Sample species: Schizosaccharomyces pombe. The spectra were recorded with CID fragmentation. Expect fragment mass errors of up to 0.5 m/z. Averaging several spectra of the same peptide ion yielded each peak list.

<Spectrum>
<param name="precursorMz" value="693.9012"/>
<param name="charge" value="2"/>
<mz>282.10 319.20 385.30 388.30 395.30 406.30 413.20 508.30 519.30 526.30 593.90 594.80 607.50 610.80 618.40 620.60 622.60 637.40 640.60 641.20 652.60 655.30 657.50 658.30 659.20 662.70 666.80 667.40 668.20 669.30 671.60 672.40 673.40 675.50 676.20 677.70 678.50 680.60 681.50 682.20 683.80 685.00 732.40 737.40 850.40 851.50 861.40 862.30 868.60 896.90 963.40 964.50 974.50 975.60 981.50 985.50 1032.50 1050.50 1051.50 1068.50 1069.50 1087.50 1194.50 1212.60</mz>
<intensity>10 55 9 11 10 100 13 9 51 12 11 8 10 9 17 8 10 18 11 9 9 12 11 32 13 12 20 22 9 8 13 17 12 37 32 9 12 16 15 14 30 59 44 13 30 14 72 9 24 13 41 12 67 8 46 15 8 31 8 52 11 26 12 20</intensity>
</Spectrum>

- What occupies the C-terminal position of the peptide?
  R, that is, arginine.

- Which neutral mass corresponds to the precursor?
  1385.788 Da, which is the difference m/z − 1.00728 multiplied by 2.

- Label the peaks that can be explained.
  y4 at 406.30; y8 at 861.40; y9 at 974.50; prec-18(2+) at 685.00; y3 at 319.20; b10 at 1068.50; y5 at 519.30; b9 at 981.50; y7 at 732.40; b8-18 at 850.40; y10 at 1087.50; b8 at 868.60; b12 at 1212.60; b6-18 or y12(2+) at 637.40; y6 at 618.40; b4 at 413.20; b6 at 655.30; b5 at 526.30; b10 isotope at 1069.50; y11(2+) at 593.90; b3-18 at 282.10; b4-18 at 395.30; a4 at 385.30; b5-18 at 508.30; y8 isotope at 862.30; y9 isotope at 975.60

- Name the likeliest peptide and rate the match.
  #1 LSVIIENVISGSR - 99%